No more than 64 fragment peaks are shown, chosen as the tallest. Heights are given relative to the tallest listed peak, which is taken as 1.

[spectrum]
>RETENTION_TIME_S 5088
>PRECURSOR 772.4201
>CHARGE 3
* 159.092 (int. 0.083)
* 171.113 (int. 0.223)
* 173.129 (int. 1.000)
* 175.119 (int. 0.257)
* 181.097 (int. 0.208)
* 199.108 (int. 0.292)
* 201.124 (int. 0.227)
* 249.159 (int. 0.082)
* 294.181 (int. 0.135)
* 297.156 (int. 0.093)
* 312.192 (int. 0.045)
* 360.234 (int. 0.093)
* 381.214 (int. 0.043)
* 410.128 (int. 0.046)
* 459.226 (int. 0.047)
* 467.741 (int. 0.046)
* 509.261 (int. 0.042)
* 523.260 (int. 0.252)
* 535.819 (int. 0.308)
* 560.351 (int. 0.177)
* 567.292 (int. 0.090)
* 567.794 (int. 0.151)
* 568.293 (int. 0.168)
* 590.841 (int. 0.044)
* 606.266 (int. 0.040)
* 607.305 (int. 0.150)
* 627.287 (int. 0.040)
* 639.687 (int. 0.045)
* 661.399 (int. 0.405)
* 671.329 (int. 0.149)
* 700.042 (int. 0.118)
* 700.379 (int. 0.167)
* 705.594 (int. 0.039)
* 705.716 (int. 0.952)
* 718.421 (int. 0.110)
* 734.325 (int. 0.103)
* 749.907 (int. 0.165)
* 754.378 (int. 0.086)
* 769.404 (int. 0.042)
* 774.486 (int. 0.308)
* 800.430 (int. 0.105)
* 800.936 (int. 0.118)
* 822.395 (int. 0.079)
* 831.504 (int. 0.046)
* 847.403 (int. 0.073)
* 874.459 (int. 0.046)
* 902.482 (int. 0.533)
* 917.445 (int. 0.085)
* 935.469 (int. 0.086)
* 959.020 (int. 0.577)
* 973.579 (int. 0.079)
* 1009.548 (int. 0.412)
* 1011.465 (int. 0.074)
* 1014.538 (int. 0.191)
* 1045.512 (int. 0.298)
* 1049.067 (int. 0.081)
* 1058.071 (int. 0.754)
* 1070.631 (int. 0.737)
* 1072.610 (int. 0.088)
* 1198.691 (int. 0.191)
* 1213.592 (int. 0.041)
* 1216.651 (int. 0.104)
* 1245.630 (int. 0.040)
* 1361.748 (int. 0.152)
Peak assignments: {"175.119": "y1+ +R", "360.234": "y3+ +GK", "560.351": "y5+ +TV", "661.399": "y6+ +T", "774.486": "y7+ +L", "973.579": "y9+ +AQ", "1070.631": "y10+ +P", "535.819": "y10++", "1198.691": "y11+ +Q", "1361.748": "y12+ +Y", "749.907": "y13++ +H", "800.430": "y14++ +T", "902.482": "y16++ +GF", "959.020": "y17++ +L", "1009.548": "y18++ +T", "1058.071": "y19++ +P", "705.716": "y19+++", "201.124": "b2+ +SL", "1245.630": "b11+", "590.841": "y11-H2O++", "1049.067": "y19-H2O++", "381.214": "b4-H2O+", "173.129": "a2+", "171.113": "LG internal", "181.097": "PT-H2O internal", "199.108": "PT internal", "294.181": "LPT-H2O internal", "297.156": "QPA internal", "312.192": "LPT internal", "800.936": "y14++ 13C"}
What it could be:
* SLPTLGFTHYQPAQLTTVGKR (confident)
Molecular formula: C105H167N29O30
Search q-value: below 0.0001
Observed mass: 2314.238 Da
Order not fixed by the main ion series: S1-L2, G6-F7, A13-Q14, T17-V18, G19-K20

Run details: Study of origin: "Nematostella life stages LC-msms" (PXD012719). Organism: Nematostella vectensis. Digestion: trypsin. Fragmentation: HCD; instrument: Q Exactive.